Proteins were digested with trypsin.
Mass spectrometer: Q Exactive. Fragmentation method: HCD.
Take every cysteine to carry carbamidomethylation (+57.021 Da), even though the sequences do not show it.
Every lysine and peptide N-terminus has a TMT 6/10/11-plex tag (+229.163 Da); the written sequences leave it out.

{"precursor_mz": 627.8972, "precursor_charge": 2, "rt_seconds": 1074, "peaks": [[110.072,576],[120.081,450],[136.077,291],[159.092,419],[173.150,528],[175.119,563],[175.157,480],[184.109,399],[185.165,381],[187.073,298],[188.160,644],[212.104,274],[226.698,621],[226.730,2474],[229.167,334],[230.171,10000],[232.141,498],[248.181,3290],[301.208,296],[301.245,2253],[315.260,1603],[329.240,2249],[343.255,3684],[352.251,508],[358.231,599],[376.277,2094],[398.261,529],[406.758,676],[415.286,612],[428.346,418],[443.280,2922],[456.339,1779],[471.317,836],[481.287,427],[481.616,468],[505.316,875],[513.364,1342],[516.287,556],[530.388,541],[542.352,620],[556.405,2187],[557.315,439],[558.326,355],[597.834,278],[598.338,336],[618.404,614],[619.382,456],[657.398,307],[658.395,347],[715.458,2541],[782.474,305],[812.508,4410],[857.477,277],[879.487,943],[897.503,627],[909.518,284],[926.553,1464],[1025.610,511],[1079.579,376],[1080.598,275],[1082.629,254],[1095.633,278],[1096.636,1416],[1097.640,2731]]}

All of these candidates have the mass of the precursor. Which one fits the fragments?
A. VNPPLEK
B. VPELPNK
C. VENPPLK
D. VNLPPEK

VNPPLEK, labeled A.

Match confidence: very likely
Peak assignments:
| m/z | ion |
|---|---|
| 230.171 | intact tag |
| 812.508 | y5 |
| 443.280 | b2 |
| 715.458 | y4 |
| 301.245 | a1 |
| 329.240 | b1 |
| 376.277 | y1 |
| 926.553 | y6 |
| 505.316 | y2 |
| 406.758 | y5++ |
| 618.404 | y3 |
| 415.286 | a2 |
| 358.231 | y4++ |
| 619.382 | prec-NH3++ |
| 909.518 | y6-NH3 |